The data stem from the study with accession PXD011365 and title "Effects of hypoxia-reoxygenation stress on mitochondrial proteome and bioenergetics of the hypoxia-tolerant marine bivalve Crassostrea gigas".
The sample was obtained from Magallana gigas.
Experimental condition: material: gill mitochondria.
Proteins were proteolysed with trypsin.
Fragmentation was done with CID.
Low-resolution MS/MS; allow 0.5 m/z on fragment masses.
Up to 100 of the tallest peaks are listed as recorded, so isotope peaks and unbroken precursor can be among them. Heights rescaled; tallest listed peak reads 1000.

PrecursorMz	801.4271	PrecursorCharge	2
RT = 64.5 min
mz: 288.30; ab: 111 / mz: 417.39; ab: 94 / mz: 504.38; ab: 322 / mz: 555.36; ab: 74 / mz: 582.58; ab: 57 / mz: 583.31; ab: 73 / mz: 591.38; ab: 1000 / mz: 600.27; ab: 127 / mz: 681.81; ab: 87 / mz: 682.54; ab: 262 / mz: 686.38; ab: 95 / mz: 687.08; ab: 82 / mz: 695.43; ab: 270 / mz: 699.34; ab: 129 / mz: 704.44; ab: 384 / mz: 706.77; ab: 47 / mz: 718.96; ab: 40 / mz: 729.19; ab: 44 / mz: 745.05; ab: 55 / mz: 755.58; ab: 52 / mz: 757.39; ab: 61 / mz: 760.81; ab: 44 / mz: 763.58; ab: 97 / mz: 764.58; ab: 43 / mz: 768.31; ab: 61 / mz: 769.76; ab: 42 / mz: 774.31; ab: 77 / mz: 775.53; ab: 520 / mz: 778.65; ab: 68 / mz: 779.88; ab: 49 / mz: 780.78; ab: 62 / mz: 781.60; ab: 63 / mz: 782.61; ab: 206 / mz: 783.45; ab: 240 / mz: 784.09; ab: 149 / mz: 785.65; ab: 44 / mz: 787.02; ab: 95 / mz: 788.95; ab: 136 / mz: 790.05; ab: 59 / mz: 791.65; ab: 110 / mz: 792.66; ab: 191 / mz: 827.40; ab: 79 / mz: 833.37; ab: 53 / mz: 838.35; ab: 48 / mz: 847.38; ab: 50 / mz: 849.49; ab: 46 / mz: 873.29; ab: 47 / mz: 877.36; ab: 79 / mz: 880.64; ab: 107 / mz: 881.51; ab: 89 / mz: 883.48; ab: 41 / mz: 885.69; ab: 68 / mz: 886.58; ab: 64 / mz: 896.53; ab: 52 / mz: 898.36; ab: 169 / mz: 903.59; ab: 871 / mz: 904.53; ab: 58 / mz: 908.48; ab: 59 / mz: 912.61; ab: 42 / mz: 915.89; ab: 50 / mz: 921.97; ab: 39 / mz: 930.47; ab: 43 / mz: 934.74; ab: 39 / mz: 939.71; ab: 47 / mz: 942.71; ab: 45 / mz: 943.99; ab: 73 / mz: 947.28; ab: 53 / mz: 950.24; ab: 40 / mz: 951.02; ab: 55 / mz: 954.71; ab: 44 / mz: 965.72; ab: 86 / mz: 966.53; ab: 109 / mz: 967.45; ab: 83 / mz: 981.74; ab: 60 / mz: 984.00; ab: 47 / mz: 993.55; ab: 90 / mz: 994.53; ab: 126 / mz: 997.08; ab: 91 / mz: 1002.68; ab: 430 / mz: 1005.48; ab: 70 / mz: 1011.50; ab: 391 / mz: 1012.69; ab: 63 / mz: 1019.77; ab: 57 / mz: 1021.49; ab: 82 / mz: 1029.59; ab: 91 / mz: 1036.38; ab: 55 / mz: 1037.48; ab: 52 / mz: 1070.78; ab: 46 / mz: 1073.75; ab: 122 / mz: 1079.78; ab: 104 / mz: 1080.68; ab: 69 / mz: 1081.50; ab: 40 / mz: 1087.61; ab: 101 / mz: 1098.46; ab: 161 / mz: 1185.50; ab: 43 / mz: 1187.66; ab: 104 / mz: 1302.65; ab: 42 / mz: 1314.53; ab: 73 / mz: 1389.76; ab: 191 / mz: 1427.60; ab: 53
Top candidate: LVSDNAVQALSSELR
Chance of being right: 0.99
Elemental formula: C67H116N20O25 | Calculated monoisotopic mass: 1600.8420 Da | Precursor mass error: -1.5 ppm | Matched intensity: 58% | Bonds covered: 12 of 14 | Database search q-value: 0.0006 | Observed mass: 1600.840 Da
Annotation: y2+ = 288.30; y3+ = 417.39; y4+ = 504.38; b6-NH3+ = 583.31; y5+ = 591.38; b6+ = 600.27; b7-NH3+ = 682.54; y6-H2O+ or y13-H2O++ = 686.38; y13++ = 695.43; b7+ = 699.34; y6+ = 704.44; y7-H2O+ = 757.39; y7+ = 775.53; parent-H2O++ = 792.66; b8+ = 827.40; b9-H2O+ = 880.64; b9+ = 898.36; y8+ = 903.59; y8+ 13C = 904.53; b10-H2O+ = 993.55; b10-NH3+ = 994.53; y9+ = 1002.68; b10+ = 1011.50; b10+ 13C = 1012.69; y10+ = 1073.75; b11+ = 1098.46; y11+ = 1187.66; y12+ = 1302.65; y13+ = 1389.76